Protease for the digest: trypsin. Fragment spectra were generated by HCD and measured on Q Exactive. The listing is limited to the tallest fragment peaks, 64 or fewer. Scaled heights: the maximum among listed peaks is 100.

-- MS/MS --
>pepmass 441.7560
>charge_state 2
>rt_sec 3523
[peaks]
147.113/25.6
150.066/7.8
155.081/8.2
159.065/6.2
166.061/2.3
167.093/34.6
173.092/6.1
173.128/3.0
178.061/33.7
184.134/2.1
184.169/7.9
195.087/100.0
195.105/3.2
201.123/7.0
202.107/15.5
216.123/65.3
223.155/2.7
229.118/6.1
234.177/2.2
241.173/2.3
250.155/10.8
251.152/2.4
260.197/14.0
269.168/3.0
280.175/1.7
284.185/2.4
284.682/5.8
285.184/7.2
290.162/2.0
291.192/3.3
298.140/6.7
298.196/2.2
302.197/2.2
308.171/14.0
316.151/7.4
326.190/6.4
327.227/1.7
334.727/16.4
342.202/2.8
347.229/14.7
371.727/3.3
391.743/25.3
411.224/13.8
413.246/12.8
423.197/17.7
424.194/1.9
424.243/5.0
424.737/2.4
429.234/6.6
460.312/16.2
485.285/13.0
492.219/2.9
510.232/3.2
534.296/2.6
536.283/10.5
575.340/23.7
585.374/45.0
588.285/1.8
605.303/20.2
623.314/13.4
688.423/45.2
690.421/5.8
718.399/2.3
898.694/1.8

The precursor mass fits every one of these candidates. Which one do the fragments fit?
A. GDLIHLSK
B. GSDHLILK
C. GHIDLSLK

The answer is GHIDLSLK, option C. Matched ions (b and y): 4 for A, 5 for B and 12 for C.

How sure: 99%
Marked peaks:
147.113: y1
260.197: y2
347.229: y3
460.312: y4
575.340: y5
688.423: y6
413.246: y7++
195.087: b2
308.171: b3
423.197: b4
536.283: b5
623.314: b6
290.162: b3-H2O
605.303: b6-H2O
167.093: a2
280.175: a3
173.128: int(LS-CO)
201.123: int(LS)
223.155: int(HI-CO)
229.118: int(ID)
251.152: int(HI)
298.140: int(DLS-H2O)
316.151: int(DLS)
342.202: int(IDL)
429.234: int(IDLS)